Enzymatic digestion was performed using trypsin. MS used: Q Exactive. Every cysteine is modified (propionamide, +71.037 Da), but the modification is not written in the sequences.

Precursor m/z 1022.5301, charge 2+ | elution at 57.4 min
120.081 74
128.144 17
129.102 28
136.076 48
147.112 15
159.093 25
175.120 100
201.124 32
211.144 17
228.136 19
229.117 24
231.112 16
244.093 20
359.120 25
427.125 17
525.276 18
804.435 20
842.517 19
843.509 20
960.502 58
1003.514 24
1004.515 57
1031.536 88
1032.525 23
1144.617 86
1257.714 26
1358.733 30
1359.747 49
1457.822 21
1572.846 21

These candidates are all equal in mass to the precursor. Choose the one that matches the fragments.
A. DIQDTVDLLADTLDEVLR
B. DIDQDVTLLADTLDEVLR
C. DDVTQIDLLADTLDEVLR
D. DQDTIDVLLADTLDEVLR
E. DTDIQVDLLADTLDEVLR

Candidate B.

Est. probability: 99%
Fragment assignments:
175.120 y1
960.502 y8
1031.536 y9
1144.617 y10
1257.714 y11
1358.733 y12
1457.822 y13
1572.846 y14
229.117 b2
201.124 a2
244.093 int DQ
359.120 int DQD
1359.747 y12 iso1